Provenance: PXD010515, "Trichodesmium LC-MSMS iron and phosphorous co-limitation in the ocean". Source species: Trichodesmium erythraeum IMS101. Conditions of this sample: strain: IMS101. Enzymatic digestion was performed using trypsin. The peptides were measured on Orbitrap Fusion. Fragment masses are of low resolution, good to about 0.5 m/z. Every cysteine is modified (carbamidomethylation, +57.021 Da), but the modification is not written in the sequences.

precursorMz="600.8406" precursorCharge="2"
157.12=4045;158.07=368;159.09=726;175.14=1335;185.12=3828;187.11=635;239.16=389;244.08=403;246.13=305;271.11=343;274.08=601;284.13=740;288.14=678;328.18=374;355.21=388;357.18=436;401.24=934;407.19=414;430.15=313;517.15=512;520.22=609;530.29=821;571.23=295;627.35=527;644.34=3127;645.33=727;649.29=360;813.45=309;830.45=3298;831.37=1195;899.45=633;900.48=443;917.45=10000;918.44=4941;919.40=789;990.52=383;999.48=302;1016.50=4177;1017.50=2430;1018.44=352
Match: ALVSWNEIIR
Probability correct: 99%
Theoretical neutral mass: 1199.6663 Da; Mass error: +0.3 ppm; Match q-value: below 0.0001; Protein: Phosphoglycerate mutase (Tery_2181, Q113B2); Residues: 366-375; Organism: Trichodesmium erythraeum; Neutral mass: 1199.667 Da
What each peak is: 157.12: a2 | 159.09: W immonium | 175.14: y1 | 185.12: b2 | 271.11: y2-NH3 | 284.13: b3 | 288.14: y2 | 401.24: y3 | 530.29: y4 | 627.35: y5-NH3 | 644.34: y5 | 645.33: y5 isotope | 813.45: y6-NH3 | 830.45: y6 | 831.37: y6 isotope | 899.45: y7-H2O | 917.45: y7 | 918.44: y7 isotope | 999.48: y8-NH3 | 1016.50: y8 | 1017.50: y8 isotope